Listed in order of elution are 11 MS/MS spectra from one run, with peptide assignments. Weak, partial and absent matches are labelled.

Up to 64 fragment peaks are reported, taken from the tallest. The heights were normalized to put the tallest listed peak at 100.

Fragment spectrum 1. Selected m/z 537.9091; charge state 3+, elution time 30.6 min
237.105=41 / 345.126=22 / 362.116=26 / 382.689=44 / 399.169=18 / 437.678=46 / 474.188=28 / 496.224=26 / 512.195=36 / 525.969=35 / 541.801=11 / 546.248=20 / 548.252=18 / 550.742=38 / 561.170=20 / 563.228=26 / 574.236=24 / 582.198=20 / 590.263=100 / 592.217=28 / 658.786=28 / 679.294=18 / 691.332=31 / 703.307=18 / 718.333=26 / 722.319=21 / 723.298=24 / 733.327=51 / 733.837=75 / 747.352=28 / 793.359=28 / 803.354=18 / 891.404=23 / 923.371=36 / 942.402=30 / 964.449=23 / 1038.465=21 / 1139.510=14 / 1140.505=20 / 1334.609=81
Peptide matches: {"FMGHTFAETQDEAK": 0.90}
Mods: none
Matched intensity: 21%
Measured neutral mass: 1610.705 Da
Peak labels: 237.105 is b4 2+; 691.332 is y6; 658.786 is y12-NH3 2+; 574.236 is b5; 891.404 is y8; 1038.465 is y9; 546.248 is a5; 1140.505 is y10 13C; 703.307 is b6-H2O; 803.354 is y7-NH3; 1139.510 is y10

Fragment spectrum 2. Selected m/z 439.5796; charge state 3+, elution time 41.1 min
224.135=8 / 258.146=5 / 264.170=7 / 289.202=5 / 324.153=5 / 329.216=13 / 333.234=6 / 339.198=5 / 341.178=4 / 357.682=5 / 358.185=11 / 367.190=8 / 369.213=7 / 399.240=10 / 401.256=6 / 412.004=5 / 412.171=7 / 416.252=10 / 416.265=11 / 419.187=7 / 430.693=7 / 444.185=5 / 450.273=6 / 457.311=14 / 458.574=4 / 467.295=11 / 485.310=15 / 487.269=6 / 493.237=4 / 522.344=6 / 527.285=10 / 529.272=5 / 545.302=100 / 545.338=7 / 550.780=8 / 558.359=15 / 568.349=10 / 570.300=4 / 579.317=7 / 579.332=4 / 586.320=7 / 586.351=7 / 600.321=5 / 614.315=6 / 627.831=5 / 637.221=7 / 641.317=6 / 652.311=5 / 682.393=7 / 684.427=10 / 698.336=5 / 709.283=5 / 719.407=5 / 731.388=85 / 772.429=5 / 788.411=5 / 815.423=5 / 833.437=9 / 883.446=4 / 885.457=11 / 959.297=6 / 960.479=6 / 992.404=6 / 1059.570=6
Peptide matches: {"KVASVTWEQIR": 0.90}
Mods: none
Matched intensity: 52%
Measured neutral mass: 1315.717 Da
Peak labels: 545.302 is y4; 731.388 is y5; 485.310 is b5; 558.359 is a6; 457.311 is a5; 416.265 is y3; 467.295 is b5-H2O; 568.349 is b6-H2O; 399.240 is y3-NH3; 527.285 is y4-H2O; 586.351 is b6; 586.320 is y10-NH3 2+; 369.213 is b4-NH3; 258.146 is VAS internal; 357.682 is y5-NH3 2+; 444.185 is WEQ internal; 772.429 is b7

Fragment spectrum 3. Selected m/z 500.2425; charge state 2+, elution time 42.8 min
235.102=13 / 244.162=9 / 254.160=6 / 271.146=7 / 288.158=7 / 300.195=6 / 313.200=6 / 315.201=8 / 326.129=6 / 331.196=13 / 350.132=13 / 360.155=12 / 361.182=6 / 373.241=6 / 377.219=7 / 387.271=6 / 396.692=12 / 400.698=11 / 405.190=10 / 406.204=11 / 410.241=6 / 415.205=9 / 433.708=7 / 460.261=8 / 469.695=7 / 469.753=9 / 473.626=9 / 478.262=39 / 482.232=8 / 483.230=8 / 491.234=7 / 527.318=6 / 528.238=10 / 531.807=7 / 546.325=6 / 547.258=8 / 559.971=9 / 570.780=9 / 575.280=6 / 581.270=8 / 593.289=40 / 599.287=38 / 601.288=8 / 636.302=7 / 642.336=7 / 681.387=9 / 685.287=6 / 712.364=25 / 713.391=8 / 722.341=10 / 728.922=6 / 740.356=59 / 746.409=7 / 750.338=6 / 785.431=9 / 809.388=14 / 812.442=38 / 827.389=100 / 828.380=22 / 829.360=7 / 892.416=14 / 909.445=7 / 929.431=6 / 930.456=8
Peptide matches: {"ATSFDFSPK": 0.99}
Mods: none
Matched intensity: 37%
Measured neutral mass: 998.470 Da
Peak labels: 827.389 is y7; 740.356 is y6; 593.289 is y5; 478.262 is y4; 331.196 is y3; 350.132 is SFD internal; 405.190 is y7-H2O 2+; 722.341 is y6-H2O; 244.162 is y2; 491.234 is prec-H2O 2+; 575.280 is y5-H2O

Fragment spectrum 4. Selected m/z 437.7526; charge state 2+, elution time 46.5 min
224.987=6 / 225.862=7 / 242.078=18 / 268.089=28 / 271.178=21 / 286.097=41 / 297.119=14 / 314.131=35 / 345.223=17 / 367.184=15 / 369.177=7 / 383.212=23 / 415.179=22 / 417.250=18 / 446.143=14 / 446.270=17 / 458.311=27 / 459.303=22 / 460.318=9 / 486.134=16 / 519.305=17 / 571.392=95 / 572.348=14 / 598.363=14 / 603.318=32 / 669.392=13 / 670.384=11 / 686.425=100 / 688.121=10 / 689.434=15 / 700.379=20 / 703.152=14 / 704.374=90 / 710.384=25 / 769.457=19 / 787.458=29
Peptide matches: {"STDLIGLR": 0.99}
Mods: none
Matched intensity: 38%
Measured neutral mass: 873.491 Da
Peak labels: 686.425 is y6; 571.392 is y5; 787.458 is y7; 458.311 is y4; 271.178 is y2-NH3; 700.379 is b7; 769.457 is y7-H2O; 345.223 is y3; 669.392 is y6-NH3

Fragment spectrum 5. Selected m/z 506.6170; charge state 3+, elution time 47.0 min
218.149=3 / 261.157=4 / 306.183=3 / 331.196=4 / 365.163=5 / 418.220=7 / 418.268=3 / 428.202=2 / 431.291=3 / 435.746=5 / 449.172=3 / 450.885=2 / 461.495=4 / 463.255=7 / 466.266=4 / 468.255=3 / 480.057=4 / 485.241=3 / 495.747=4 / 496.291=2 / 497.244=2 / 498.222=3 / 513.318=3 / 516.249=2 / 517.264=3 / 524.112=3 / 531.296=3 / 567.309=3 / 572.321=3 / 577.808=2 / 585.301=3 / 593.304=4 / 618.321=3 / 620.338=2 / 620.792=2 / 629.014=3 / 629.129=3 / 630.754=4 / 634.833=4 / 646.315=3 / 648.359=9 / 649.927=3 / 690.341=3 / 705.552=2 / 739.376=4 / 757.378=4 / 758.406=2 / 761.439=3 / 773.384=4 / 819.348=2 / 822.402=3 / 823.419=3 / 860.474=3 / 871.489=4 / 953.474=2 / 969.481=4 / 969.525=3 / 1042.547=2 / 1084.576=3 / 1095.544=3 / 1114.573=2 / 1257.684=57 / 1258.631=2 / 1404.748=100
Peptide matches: {"IFNRPEIETISAK": 0.99}
Mods: none
Matched intensity: 58%
Measured neutral mass: 1516.829 Da
Peak labels: 1404.748 is y12; 1257.684 is y11; 648.359 is y6; 418.220 is FNR internal; 435.746 is b7 2+; 261.157 is b2; 739.376 is b6-H2O; 418.268 is y4; 572.321 is y10 2+; 218.149 is y2; 531.296 is b4; 761.439 is y7; 969.525 is y9-H2O; 620.338 is y11-H2O 2+; 496.291 is RPEI internal; 497.244 is NRPE internal

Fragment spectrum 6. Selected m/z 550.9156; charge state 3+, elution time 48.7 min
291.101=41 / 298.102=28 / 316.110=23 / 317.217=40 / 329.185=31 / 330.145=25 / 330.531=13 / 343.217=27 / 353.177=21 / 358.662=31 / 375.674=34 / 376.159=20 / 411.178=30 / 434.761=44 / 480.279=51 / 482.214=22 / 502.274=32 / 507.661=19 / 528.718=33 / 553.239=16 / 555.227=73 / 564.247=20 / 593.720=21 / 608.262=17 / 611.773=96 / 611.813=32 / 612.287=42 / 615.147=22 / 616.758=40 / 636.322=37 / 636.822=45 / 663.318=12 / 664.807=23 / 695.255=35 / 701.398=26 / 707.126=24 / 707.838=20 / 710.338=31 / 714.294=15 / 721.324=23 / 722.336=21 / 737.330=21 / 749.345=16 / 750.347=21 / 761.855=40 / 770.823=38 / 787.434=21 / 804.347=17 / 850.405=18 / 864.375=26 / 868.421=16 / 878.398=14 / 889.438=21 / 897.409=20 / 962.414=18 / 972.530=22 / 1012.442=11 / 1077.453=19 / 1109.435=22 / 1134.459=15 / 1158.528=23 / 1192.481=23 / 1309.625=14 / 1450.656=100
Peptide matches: {"EADLLM[Oxidation]DHDYDGIK": 0.98}
Mods: oxidation on M6
Matched intensity: 26%
Measured neutral mass: 1649.725 Da
Peak labels: 1450.656 is y12; 611.773 is y10 2+; 555.227 is y9 2+; 317.217 is y3; 528.718 is b9 2+; 710.338 is y6; 298.102 is b3-H2O; 316.110 is b3; 1109.435 is y9; 962.414 is y8; 804.347 is b7

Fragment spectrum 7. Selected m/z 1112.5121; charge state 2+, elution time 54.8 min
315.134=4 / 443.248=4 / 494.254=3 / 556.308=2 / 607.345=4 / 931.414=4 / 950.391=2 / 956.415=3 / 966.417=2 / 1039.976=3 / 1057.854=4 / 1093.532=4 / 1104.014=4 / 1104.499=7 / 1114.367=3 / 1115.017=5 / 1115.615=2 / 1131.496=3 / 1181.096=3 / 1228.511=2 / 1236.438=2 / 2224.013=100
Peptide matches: {"LLSENNNQSMNNEEIEFAK": 0.60, "another sequence or form": 0.40}
Measured neutral mass: 2223.010 Da
Peak labels: 2224.013 is prec; 1104.014 is prec-NH3 2+; 443.248 is b4; 607.345 is y5; 1093.532 is y9; 1131.496 is b10; 494.254 is y4; 1228.511 is b11-NH3

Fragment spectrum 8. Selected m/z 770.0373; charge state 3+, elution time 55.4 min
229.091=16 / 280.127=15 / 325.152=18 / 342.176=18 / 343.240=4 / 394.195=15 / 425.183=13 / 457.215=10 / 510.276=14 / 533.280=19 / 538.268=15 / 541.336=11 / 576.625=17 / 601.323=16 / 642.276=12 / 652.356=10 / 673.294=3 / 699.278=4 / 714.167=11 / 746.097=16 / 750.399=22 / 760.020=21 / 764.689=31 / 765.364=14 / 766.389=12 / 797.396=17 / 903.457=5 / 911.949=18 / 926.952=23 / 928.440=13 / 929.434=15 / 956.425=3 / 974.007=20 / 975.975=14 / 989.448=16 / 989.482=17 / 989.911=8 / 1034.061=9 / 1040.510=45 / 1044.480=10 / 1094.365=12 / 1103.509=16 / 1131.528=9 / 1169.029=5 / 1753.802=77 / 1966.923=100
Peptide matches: {"NNINVC[Carbamidomethyl]INVHNSYNYVNTR": 0.90}
Mods: carbamidomethylation on C6
Matched intensity: 44%
Measured neutral mass: 2307.090 Da
Peak labels: 1966.923 is y16; 1753.802 is y14; 1040.510 is y17 2+; 926.952 is y15 2+; 325.152 is b3-NH3; 342.176 is b3; 797.396 is y13 2+; 229.091 is b2; 538.268 is b5-NH3; 929.434 is y7; 766.389 is y6

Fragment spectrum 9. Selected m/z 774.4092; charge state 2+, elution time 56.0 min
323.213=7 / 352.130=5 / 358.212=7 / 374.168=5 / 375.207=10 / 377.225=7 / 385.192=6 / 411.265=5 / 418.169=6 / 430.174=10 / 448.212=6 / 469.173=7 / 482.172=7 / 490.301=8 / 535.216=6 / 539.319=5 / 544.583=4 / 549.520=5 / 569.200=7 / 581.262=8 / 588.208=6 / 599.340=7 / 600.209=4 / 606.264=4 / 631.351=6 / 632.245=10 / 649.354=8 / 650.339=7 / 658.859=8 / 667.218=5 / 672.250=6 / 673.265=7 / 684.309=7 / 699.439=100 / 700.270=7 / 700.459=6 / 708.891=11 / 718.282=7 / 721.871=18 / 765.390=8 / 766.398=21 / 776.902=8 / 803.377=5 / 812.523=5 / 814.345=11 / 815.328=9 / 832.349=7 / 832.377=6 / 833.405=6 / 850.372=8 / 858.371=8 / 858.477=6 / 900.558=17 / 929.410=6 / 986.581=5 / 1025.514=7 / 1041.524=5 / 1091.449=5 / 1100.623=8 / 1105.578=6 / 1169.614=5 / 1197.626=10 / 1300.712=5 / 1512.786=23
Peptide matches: {"MTTNNSSIPILQTK": 0.90}
Mods: none
Matched intensity: 36%
Measured neutral mass: 1546.804 Da
Peak labels: 699.439 is y6; 708.891 is y13 2+; 632.245 is b6-NH3; 430.174 is b4-H2O; 1197.626 is y11-NH3; 765.390 is prec-H2O 2+; 649.354 is y12-H2O 2+; 1100.623 is y10; 358.212 is y3-H2O; 832.349 is b8-NH3; 718.282 is b7-H2O; 929.410 is b9-NH3; 812.523 is y7; 1041.524 is b10-H2O; 986.581 is y9

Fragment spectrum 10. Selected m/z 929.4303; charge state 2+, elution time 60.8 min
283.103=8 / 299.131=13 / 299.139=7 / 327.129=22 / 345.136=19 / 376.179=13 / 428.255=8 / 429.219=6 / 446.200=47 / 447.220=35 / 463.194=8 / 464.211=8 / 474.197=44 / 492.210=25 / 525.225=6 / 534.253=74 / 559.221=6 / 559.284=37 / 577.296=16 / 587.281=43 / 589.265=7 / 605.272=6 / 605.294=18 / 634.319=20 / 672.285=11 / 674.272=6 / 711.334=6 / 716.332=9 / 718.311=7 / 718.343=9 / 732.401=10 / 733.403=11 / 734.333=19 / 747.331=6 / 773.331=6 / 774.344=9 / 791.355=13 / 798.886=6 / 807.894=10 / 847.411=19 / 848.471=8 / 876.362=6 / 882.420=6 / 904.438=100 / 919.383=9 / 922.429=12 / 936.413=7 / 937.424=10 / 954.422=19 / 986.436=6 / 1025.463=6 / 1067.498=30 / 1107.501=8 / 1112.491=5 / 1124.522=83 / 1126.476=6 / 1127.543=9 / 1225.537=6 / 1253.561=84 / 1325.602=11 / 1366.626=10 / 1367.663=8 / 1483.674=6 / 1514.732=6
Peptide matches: {"ENTFIEGYGDVVSANDK": 0.99}
Mods: none
Matched intensity: 69%
Measured neutral mass: 1856.846 Da
Peak labels: 904.438 is y9; 1253.561 is y12; 1124.522 is y11; 534.253 is y5; 474.197 is b4-H2O; 587.281 is b5-H2O; 447.220 is y4; 1067.498 is y10; 492.210 is b4; 327.129 is b3-H2O; 345.136 is b3; 734.333 is b6; 847.411 is y8; 954.422 is b8; 605.294 is b5; 577.296 is a5; 376.179 is y3; 791.355 is b7; 807.894 is y15 2+; 732.401 is y7; 1366.626 is y13; 774.344 is b7-NH3; 716.332 is b6-H2O; 464.211 is a4; 1107.501 is y11-NH3; 936.413 is b8-H2O; 1126.476 is b10; 1225.537 is b11; 798.886 is y15-H2O 2+

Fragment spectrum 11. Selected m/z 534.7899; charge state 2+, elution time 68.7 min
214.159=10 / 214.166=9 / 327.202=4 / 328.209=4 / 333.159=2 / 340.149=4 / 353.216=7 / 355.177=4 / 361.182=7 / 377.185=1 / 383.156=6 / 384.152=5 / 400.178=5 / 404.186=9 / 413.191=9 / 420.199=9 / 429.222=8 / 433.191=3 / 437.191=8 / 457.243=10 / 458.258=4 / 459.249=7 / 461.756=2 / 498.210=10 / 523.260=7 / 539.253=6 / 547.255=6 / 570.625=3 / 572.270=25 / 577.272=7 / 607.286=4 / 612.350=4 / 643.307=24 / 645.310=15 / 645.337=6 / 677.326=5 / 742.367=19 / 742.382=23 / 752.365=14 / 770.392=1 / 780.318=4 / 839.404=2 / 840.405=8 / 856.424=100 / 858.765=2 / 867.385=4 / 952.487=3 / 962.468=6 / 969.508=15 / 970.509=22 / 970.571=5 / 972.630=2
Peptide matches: {"VLNVADYFK": 0.99}
Mods: none
Matched intensity: 44%
Measured neutral mass: 1067.565 Da
Peak labels: 856.424 is y7; 572.270 is y4; 643.307 is y5; 742.382 is y6; 969.508 is y8; 457.243 is y3; 420.199 is y7-NH3 2+; 327.202 is b3; 952.487 is y8-NH3; 839.404 is y7-NH3

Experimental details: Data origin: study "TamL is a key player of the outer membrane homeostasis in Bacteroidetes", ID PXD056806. The origin of the sample is Flavobacterium johnsoniae. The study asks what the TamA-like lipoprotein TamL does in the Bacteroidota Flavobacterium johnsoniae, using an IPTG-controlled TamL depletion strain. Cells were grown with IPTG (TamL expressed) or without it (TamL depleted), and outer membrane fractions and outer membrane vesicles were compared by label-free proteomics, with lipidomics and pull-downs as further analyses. Conditions of this sample: medium: CYE medium. Proteins were digested with trypsin. Instrument: timsTOF Pro.